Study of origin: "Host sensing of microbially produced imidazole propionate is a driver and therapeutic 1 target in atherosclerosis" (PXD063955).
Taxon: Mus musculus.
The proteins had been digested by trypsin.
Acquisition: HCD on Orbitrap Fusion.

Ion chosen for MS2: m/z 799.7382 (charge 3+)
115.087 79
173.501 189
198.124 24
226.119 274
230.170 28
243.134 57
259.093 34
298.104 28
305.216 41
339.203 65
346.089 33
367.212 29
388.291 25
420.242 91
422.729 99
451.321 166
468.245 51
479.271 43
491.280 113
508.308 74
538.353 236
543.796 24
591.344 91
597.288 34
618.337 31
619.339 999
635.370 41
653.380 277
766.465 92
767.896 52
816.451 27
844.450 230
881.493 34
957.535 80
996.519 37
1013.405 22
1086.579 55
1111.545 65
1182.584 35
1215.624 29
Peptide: (+304.21)-DAQPQLEEADDDLDSK(+304.21) (0.99)
PTMs: a TMTpro tag on the N-terminus and a TMTpro tag on K16 | Formula: C88[13C]14H163N21[15N]4O40 | Calculated mass: 2396.1840 Da | Explained intensity: 82% | Cleavages seen: 14 of 15 | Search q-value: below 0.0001 | Measured neutral mass: 2396.193 Da
Peak annotations: 451.321 is y1, 538.353 is y2, 653.380 is y3, 766.465 is y4, 881.493 is y5, 996.519 is y6, 1111.545 is y7, 1182.584 is y8, 420.242 is b1, 491.280 is b2, 619.339 is b3, 844.450 is b5, 957.535 is b6, 1086.579 is b7, 1215.624 is b8, 635.370 is y3-18, 591.344 is a3, 816.451 is a5, 198.124 is internal QP-28, 226.119 is internal QP, 243.134 is internal LE, 259.093 is internal EE, 339.203 is internal PQL, 346.089 is internal DDD, 468.245 is internal PQLE, 597.288 is internal PQLEE, 305.216 is whole tag